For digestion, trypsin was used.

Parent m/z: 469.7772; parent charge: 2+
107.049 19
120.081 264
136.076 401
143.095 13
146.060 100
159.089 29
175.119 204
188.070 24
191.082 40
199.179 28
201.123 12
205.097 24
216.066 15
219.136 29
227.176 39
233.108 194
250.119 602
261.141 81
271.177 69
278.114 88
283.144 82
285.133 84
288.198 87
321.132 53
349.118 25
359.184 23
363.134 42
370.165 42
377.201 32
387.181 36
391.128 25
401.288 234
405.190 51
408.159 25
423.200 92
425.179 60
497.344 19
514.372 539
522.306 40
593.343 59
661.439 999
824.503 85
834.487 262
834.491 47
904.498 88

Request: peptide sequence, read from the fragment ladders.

The precursor at m/z 469.7772, charge 2+, has a neutral mass of 937.540 Da.

Starting from water plus a proton (19.018), the y series reads from the C-terminus:
y1 175.119: +156.101 = R
y3 401.288: +226.169 = maybe L/I + L/I
y4 514.372: +113.084 = L/I
y5 661.439: +147.067 = F
y6 824.503: +163.064 = Y
How far from the last y ion to MH+? 114.04 = N

b ions read from the N-terminal end; the starting point is a proton (1.007):
b2 278.114: +277.107 = perhaps N + Y (order unknown)
b3 425.179: +147.065 = F

From these steps alone: NYFL{226.169}R. L = Leu or Ile.

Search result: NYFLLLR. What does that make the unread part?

226.169: LL, 226.168 by calculation
The whole peptide comes to 937.539 Da, against 937.540 measured.

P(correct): 0.99
Peak assignments: 175.119 y1; 401.288 y3; 514.372 y4; 661.439 y5; 824.503 y6; 278.114 b2; 425.179 b3; 271.177 y2-17; 497.344 y4-17; 408.159 b3-17; 250.119 a2; 199.179 LL-28 internal; 227.176 LL internal; 120.081 immonium F; 136.076 immonium Y